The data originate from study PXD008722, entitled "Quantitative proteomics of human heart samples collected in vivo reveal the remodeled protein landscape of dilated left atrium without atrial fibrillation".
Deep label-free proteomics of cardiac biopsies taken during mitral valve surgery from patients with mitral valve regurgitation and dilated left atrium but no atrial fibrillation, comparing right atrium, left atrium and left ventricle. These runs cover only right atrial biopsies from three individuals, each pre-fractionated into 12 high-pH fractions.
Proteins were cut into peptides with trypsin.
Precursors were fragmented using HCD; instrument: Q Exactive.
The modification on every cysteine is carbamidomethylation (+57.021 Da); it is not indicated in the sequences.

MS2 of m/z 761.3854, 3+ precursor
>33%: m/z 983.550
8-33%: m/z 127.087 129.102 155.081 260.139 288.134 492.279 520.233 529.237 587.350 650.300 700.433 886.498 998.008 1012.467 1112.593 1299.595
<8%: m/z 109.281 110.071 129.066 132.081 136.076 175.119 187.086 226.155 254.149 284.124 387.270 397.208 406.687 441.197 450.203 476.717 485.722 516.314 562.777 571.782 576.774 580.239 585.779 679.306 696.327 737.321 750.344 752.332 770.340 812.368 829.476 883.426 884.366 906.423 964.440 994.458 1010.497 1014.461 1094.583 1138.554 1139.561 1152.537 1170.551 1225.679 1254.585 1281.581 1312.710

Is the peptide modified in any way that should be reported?
No.

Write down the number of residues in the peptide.
A total of 21 residues.

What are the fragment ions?
175.119 y1 | 387.270 y3 | 516.314 y4 | 587.350 y5 | 700.433 y6 | 829.476 y7 | 886.498 y8 | 983.550 y9 | 492.279 y9++ | 1112.593 y10 | 1225.679 y11 | 1312.710 y12 | 998.008 y19++ | 288.134 b2 | 812.368 b7 | 406.687 b7++ | 450.203 b8++ | 485.722 b9++ | 529.237 b10++ | 1170.551 b11 | 585.779 b11++ | 1299.595 b12 | 650.300 b12++ | 1094.583 y10-H2O | 441.197 b8-H2O++ | 476.717 b9-H2O++ | 520.233 b10-H2O++ | 1152.537 b11-H2O | 576.774 b11-H2O++ | 1281.581 b12-H2O | 260.139 a2 | 127.087 internal-PG-CO | 155.081 internal-PG | 284.124 internal-EPG | 397.208 internal-LEPG | 110.071 immonium H

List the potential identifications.
TWKGSDHSASLEPGELAELVR
Match confidence: 99%

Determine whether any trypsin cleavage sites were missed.
Missed after K3; count 1.

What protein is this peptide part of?
N-acetylneuraminate-9-phosphate synthase (NANS, Q9NR45), residues 244 to 264.